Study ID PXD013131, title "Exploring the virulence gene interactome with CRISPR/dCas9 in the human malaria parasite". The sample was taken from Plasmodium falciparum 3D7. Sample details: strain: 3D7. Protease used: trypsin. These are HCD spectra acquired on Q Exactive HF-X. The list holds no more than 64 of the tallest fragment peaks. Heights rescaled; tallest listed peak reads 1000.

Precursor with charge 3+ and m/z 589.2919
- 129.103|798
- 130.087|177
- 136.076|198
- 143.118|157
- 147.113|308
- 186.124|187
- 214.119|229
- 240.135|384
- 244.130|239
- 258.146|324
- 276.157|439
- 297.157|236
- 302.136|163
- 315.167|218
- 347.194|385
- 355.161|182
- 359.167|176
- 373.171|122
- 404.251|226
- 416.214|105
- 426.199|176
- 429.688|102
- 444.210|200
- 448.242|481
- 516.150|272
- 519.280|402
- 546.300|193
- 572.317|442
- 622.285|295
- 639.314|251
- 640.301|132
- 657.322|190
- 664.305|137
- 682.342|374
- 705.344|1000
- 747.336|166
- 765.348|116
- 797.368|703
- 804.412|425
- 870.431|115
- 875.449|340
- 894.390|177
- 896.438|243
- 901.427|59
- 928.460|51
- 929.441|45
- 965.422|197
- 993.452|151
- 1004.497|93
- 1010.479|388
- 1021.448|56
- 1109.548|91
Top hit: EKDNGLVNVDYDKEK, probability 0.99
Elemental formula: C75H120N20O29 | Monoisotopic mass: 1764.8530 Da | Mass error: +0.5 ppm | Explained intensity: 51% | Bonds covered: 11 of 14 | Protein match: Acyl-CoA synthetase (PF3D7_0731600, Q8I6Z1) | Protein positions: 234-248 | Measured neutral mass: 1764.854 Da | Stretches of unproven order: E1-K2, N4-L6
Labelled peaks: y1 = 147.113, y2 = 276.157, y3 = 404.251, y4 = 519.280, y5 = 682.342, y6 = 797.368, y7 = 896.438, y8 = 1010.479, y9 = 1109.548, b2 = 258.146, b3 = 373.171, b6 = 657.322, b8 = 870.431, y1-H2O = 129.103, y1-NH3 = 130.087, y8-NH3 = 993.452, b2-H2O = 240.135, b3-H2O = 355.161, b6-H2O = 639.314, b6-NH3 = 640.301, internal-VN-CO = 186.124, internal-VN = 214.119, internal-KD = 244.130, Imm-Y = 136.076